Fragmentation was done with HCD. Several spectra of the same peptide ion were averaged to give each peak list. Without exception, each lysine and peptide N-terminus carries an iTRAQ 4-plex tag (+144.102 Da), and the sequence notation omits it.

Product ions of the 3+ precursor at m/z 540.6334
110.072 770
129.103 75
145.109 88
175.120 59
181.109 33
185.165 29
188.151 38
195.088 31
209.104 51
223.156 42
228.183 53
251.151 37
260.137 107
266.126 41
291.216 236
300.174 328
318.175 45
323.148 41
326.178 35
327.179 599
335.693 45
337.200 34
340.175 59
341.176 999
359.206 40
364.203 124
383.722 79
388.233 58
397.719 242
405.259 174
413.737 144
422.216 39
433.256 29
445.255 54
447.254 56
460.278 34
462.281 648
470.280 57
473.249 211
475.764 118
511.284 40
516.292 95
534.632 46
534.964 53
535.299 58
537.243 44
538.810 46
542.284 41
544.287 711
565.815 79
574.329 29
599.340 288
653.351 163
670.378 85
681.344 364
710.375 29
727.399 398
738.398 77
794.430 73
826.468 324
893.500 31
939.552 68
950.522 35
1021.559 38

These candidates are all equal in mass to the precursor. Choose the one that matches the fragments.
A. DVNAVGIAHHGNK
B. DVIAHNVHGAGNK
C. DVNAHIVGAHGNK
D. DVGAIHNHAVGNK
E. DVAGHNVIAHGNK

C, sequence DVNAHIVGAHGNK.

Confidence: 99%
Assigned peaks: 341.176 = b5²⁺, 110.072 = imm. H, 544.287 = b4, 462.281 = y3, 327.179 = y5-NH3²⁺, 727.399 = y6, 681.344 = b5, 300.174 = y4²⁺, 826.468 = y7, 599.340 = y4, 397.719 = b6²⁺, 291.216 = y1, 473.249 = b3, 405.259 = y2, 653.351 = y5-NH3, 413.737 = y7²⁺, 364.203 = y6²⁺, 475.764 = b8²⁺, 260.137 = b1, 516.292 = a4, 145.109 = cleaved tag, 670.378 = y5, 565.815 = y10-NH3²⁺, 794.430 = b6, 939.552 = y8, 535.299 = p-NH3³⁺ iso1, 388.233 = y2-NH3, 470.280 = y8²⁺, 447.254 = b7²⁺, 445.255 = a3, 534.964 = p-NH3³⁺, 209.104 = internal AH, 534.632 = p-H2O³⁺, 538.810 = y9²⁺, 335.693 = y5²⁺, 223.156 = internal HI-CO, 266.126 = internal GAH, 323.148 = internal NAH, 359.206 = b2, 511.284 = b9²⁺, 422.216 = internal VNAH, 1021.559 = b9, 251.151 = internal HI, 950.522 = b8, 181.109 = internal AH-CO, 893.500 = b7, 195.088 = internal HG, 574.329 = y10²⁺, 710.375 = y6-NH3